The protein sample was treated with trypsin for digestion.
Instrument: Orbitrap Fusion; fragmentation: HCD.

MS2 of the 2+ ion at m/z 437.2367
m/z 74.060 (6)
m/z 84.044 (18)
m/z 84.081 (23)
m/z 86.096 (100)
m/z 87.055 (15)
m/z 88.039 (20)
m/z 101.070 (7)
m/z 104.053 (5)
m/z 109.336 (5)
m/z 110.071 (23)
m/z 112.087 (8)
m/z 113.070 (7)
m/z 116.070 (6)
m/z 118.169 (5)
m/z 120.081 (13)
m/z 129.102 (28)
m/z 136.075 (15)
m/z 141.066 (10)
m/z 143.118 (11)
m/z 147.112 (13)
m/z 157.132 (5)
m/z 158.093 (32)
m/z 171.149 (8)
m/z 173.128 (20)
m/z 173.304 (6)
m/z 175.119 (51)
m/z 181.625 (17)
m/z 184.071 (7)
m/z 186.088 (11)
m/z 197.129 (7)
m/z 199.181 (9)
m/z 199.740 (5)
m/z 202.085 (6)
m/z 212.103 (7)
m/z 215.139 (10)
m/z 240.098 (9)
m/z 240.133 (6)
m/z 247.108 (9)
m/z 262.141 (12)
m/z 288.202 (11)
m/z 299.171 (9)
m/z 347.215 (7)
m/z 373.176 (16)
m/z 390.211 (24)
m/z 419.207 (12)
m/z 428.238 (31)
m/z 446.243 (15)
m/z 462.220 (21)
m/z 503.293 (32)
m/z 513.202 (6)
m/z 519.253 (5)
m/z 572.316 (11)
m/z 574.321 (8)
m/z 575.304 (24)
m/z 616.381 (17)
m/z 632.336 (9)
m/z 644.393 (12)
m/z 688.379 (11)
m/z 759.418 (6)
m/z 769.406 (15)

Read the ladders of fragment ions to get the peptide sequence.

The precursor has m/z 437.2367 and charge 2+, which gives a neutral mass of 872.459 Da.

The y ions, taken from the C-terminus, build up from water plus a proton (19.018):
y1 147.112: +128.094 = K
y2 262.141: +115.029 = D
y4 462.220: +200.079 = a gap (could be A + E, or C + P, in either order)
y5 575.304: +113.084 = L/I
y6 688.379: +113.075 = L/I
y7 759.418: +71.039 = A
From: last y ion; to: whole peptide (MH+); difference: 114.05 = N

b series, reading in from the N-terminus, initial value a proton (1.007):
b2 186.088: +185.081 = a gap (could be A + N, or G + Q, in either order)
b3 299.171: +113.083 = L/I

So far the sequence reads NALL<200.079>DK, with masses in place of the unread parts. L = Leu or Ile.

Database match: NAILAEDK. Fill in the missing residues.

AE weighs 200.080, for the gap of 200.079.
Its calculated mass is 872.460 Da, and the precursor gives 872.459.

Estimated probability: 99%
Fragment assignments: 147.112 y1 | 262.141 y2 | 462.220 y4 | 575.304 y5 | 688.379 y6 | 759.418 y7 | 186.088 b2 | 299.171 b3 | 129.102 y1-H2O | 373.176 y3-H2O | 87.055 a1 | 158.093 a2 | 428.238 precursor-H2O++ | 84.044 immonium E-H2O | 84.081 immonium K-NH3 | 86.096 immonium L/I | 88.039 immonium D